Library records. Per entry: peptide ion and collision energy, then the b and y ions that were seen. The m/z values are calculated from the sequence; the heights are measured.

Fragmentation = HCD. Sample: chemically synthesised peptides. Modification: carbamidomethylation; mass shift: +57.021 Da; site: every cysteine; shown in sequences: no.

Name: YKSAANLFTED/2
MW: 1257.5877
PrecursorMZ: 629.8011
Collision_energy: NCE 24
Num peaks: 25
134.045 23 y1
263.087 70 y2
292.166 37 b2
318.161 1 b6++
364.135 100 y3
374.703 10 b7++
379.198 5 b3
448.237 10 b8++
450.235 10 b4
498.761 21 b9++
511.203 51 y4
521.272 26 b5
548.269 1 y10++
563.282 38 b10++
624.288 17 y5
635.315 22 b6
738.330 9 y6
748.399 54 b7
809.368 5 y7
880.405 1 y8
895.467 71 b8
967.437 7 y9
996.515 50 b9
1095.532 3 y10
1125.557 8 b10

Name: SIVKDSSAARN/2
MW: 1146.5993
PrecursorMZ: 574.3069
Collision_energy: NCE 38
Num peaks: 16
133.061 5 y1
201.123 66 b2
289.162 2 y2
300.192 3 b3
360.199 4 y3
424.715 35 y8++
431.236 7 y4
474.249 14 y9++
508.280 2 b10++
518.268 12 y5
530.791 2 y10++
543.314 3 b5
605.300 60 y6
720.327 100 y7
848.422 59 y8
947.490 38 y9

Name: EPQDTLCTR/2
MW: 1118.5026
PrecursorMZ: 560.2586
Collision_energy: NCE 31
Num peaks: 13
175.119 12 y1
227.103 1 b2
275.144 1 y4++
276.167 30 y2
325.668 2 y5++
355.161 1 b3
436.197 100 y3
447.211 5 y7++
495.737 24 y8++
549.281 70 y4
650.329 63 y5
765.356 87 y6
893.415 35 y7

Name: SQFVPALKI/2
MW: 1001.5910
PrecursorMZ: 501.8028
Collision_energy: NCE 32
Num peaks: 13
132.102 4 y1
216.098 100 b2
260.197 31 y2
271.189 3 y5++
363.166 37 b3
373.281 13 y3
444.318 4 y4
462.235 3 b4
541.371 100 y5
630.325 1 b6
640.439 16 y6
743.409 1 b7
787.508 28 y7

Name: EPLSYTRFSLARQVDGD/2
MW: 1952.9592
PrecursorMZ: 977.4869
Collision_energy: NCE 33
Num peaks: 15
227.103 2 b2
689.321 4 y6
711.380 5 b12++
760.358 3 y7
775.410 4 b13++
824.944 4 b14++
847.431 3 b7
864.439 5 y15++
873.442 18 y8
882.457 100 b15++
910.968 11 b16++
912.966 91 y16++
960.474 8 y9
1107.543 6 y10
1194.615 3 b10

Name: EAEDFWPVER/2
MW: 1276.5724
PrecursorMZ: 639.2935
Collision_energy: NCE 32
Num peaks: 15
175.119 9 y1
201.087 8 b2
304.162 4 y2
330.130 1 b3
343.685 1 y5++
403.230 3 y3
445.157 3 b4
500.283 100 y4
592.225 2 b5
686.362 45 y5
778.304 1 b6
833.430 22 y6
948.457 20 y7
1077.500 13 y8
1148.537 2 y9

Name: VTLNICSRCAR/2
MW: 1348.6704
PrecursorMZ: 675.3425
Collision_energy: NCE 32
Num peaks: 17
175.119 100 y1
201.123 88 b2
246.156 17 y2
314.207 12 b3
406.187 34 y3
428.250 47 b4
461.721 18 y7++
518.742 17 y8++
541.334 16 b5
562.288 8 y4
575.284 44 y9++
625.808 38 y10++
649.320 14 y5
809.351 10 y6
944.498 11 b8
1149.562 10 y9
1175.566 24 b10

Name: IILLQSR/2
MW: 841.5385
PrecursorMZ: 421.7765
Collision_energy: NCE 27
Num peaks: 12
175.119 2 y1
227.175 24 b2
252.150 1 y4++
262.151 2 y2
308.692 2 y5++
340.259 3 b3
365.235 1 y6++
390.210 10 y3
453.344 1 b4
503.294 23 y4
616.378 100 y5
729.462 12 y6

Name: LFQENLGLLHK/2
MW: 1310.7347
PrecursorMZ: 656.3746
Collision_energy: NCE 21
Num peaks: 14
147.113 31 y1
261.160 46 b2
284.172 30 y2
389.218 17 b3
397.256 21 y3
526.298 100 y9++
567.361 35 y5
599.833 46 y10++
680.445 9 y6
745.388 17 b6
794.488 26 y7
923.531 42 y8
1051.589 44 y9
1165.636 19 b10

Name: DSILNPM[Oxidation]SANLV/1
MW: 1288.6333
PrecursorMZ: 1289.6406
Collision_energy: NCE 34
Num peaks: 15
118.086 1 y1
203.066 2 b2
316.150 17 b3
429.234 9 b4
503.282 2 y5
543.277 6 b5
640.330 4 b6
650.318 2 y6
747.371 100 y7
787.365 7 b7
861.413 5 y8
874.398 5 b8
945.435 6 b9
1059.478 2 b10
1172.562 6 b11

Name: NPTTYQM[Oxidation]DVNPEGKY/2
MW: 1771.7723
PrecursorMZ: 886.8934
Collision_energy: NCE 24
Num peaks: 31
182.081 1 y1
212.103 27 b2
310.176 9 y2
313.151 11 b3
367.198 34 y3
414.198 9 b4
496.240 5 y4
577.262 6 b5
593.293 100 y5
598.766 2 y10++
680.298 5 y11++
705.320 10 b6
707.336 36 y6
730.822 3 y12++
781.346 12 y13++
796.357 2 b14++
806.404 10 y7
829.872 52 y14++
852.356 4 b7
921.431 12 y8
967.383 7 b8
1066.451 19 b9
1068.467 15 y9
1180.494 29 b10
1196.525 17 y10
1277.547 1 b11
1359.589 21 y11
1406.589 6 b12
1460.636 16 y12
1463.611 2 b13
1561.684 6 y13

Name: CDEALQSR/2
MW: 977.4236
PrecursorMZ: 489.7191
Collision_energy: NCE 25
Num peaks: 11
175.119 22 y1
262.151 44 y2
276.065 75 b2
390.210 79 y3
405.107 69 b3
476.145 42 b4
503.294 100 y4
574.331 100 y5
589.229 11 b5
703.373 100 y6
818.400 35 y7

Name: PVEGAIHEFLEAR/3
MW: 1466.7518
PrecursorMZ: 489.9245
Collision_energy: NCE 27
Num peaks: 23
175.119 7 y1
197.128 35 b2
246.156 27 y2
326.171 8 b3
352.690 24 b7++
375.199 7 y3
417.211 21 b8++
451.230 33 y7++
454.230 16 b5
488.283 14 y4
507.772 8 y8++
543.291 3 y9++
547.287 2 b10++
567.314 10 b6
571.801 30 y10++
611.809 4 b11++
635.351 29 y5
636.323 100 y11++
647.327 1 b12++
685.857 53 y12++
704.373 2 b7
764.394 28 y6
901.453 15 y7

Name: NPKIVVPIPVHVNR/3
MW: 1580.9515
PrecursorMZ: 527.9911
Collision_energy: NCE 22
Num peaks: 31
175.119 1 y1
212.103 2 b2
263.148 7 y4++
289.162 1 y2
312.682 1 y5++
326.213 3 b6++
340.198 3 b3
361.209 100 y6++
374.739 80 b7++
388.230 4 y3
431.281 11 b8++
453.282 4 b4
466.277 17 y8++
479.808 5 b9++
515.811 6 y9++
525.289 16 y4
529.342 1 b10++
552.350 5 b5
565.346 6 y10++
597.872 3 b11++
621.888 7 y11++
624.358 6 y5
647.406 1 b12++
651.419 27 b6
685.935 4 y12++
721.410 71 y6
748.472 1 b7
834.494 1 y7
861.556 24 b8
931.547 3 y8
1057.677 2 b10